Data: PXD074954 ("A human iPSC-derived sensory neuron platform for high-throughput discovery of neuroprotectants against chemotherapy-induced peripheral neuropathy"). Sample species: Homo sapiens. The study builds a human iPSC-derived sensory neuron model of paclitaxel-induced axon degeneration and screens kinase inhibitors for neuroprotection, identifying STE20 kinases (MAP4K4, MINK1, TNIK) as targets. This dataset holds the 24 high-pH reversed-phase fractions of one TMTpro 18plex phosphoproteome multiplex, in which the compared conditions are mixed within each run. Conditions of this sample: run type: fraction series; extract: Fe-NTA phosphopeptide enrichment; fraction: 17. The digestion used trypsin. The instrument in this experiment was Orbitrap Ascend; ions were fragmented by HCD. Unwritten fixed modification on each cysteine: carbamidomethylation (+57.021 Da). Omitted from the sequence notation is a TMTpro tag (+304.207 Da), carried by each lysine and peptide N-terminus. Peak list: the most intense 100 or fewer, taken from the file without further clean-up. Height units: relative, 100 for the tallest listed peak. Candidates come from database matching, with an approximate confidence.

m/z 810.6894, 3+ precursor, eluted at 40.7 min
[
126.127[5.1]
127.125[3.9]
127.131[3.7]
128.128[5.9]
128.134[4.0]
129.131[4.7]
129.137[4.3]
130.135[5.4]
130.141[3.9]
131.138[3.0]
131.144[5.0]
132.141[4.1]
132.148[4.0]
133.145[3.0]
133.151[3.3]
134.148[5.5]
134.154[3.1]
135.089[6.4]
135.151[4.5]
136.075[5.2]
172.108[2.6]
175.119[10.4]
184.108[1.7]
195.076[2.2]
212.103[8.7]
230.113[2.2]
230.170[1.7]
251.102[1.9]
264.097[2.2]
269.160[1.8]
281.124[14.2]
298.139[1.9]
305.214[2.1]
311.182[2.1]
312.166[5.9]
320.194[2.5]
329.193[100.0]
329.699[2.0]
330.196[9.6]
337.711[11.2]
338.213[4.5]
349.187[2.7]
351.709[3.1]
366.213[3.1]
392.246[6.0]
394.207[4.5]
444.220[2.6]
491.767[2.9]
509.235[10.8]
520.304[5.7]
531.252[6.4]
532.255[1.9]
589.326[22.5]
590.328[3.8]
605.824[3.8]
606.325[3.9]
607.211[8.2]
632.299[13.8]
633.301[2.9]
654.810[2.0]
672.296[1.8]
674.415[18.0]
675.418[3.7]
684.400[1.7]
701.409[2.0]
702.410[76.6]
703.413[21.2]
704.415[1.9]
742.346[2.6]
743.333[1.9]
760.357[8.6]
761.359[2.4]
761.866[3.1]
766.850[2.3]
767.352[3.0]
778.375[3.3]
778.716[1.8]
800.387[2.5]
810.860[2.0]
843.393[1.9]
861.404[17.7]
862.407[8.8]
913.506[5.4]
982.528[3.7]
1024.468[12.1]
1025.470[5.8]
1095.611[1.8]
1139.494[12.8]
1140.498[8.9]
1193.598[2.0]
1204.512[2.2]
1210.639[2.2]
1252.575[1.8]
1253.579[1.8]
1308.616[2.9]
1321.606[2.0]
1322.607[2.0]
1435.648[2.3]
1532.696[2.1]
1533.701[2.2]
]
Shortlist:
1. SQS[Phospho]LPNS[Phospho]LDYTQTSDPGR (0.99)
Modifications: phosphorylation on S3 and phosphorylation on S7
Precursor mass error: -0.4 ppm
Backbone bonds with an ion: 13 of 17
Neutral mass: 2429.046 Da
Order taken from the database: S3-L4, P5-S7, P16-G17
Peaks accounted for:
m/z 329.193: y3
m/z 702.410: b4-H3PO4
m/z 589.326: b3-H3PO4
m/z 703.413: b4-H3PO4 isotope
m/z 861.404: y8
m/z 632.299: y6
m/z 1139.494: y10
m/z 1024.468: y9
m/z 175.119: y1
m/z 330.196: y3 isotope
m/z 1140.498: y10 isotope
m/z 862.407: y8 isotope
m/z 212.103: int(PN)
m/z 760.357: y7
m/z 607.211: int(PNS[Phospho]LD)
m/z 531.252: y5
m/z 392.246: b1
m/z 312.166: y3-NH3
m/z 128.128: reporter ion
m/z 1025.470: y9 isotope
m/z 520.304: b2
m/z 134.148: reporter ion
m/z 130.135: reporter ion
m/z 913.506: b6-H3PO4
m/z 136.075: Imm-Y
m/z 126.127: reporter ion
m/z 131.144: reporter ion
m/z 129.131: reporter ion
m/z 135.151: reporter ion
m/z 129.137: reporter ion
m/z 132.141: reporter ion
m/z 132.148: reporter ion
m/z 128.134: reporter ion
m/z 130.141: reporter ion
m/z 127.125: reporter ion
m/z 590.328: b3-H3PO4 isotope
m/z 127.131: reporter ion
m/z 133.151: reporter ion
m/z 134.154: reporter ion
m/z 133.145: reporter ion
m/z 767.352: y14-H3PO4++ isotope
m/z 131.138: reporter ion
m/z 1308.616: b9-H3PO4
m/z 633.301: y6 isotope
m/z 742.346: y7-H2O
m/z 444.220: y4
m/z 800.387: b4
m/z 761.359: y7 isotope
m/z 766.850: y14-H3PO4++
m/z 1435.648: y13-H3PO4
m/z 1533.701: y14-H3PO4 isotope
m/z 230.113: int(TQ)
m/z 311.182: y3-H2O
m/z 305.214: cleaved tag
m/z 1532.696: y14-H3PO4
m/z 1322.607: y12-H3PO4 isotope
m/z 1321.606: y12-H3PO4
m/z 843.393: y8-H2O
m/z 743.333: y7-NH3
m/z 532.255: y5 isotope
m/z 704.415: b4-H3PO4 2nd isotope
m/z 1253.579: y11 isotope
m/z 1252.575: y11
m/z 184.108: int(PN-CO)